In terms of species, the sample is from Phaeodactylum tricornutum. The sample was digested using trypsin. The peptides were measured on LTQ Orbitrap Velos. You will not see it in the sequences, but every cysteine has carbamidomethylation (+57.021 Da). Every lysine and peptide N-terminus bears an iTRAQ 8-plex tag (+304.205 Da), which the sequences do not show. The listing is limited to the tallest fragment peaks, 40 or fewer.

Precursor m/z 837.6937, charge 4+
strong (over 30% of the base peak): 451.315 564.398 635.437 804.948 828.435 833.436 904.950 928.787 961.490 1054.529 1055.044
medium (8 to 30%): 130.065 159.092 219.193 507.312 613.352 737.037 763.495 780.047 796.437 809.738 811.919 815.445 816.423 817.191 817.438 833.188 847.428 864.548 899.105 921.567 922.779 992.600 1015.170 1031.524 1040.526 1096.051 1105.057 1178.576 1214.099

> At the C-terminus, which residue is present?
The residue is lysine (K).

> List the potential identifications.
EKFPDM(+15.99)SYADLWTM(+15.99)AGTQAIK
Probability correct: 98%

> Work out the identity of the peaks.
159.092 imm(W); 451.315 y1+; 507.312 b3++; 564.398 y2+; 613.352 b5++; 635.437 y3+; 763.495 y4+; 811.919 b8++; 833.188 precursor-H2O++++; 833.436 precursor-NH3++++; 847.428 b9++; 864.548 y5+; 904.950 b10++; 921.567 y6+; 961.490 b11++; 992.600 y7+; 1054.529 b12++; 1096.051 b13-H2O++; 1105.057 b13++; 1178.576 b14++; 1214.099 b15++

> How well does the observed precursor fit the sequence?
The m/z should be 837.6909 in theory, so the error is +3.3 ppm.

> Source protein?
Plant heme peroxidase family profile domain-containing protein (PTTT1_LOCUS8944, A0A8J9S1J7), residues 85 to 105.

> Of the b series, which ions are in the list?
b3, b5, b8, b9, b10, b11, b12, b13, b14 and b15.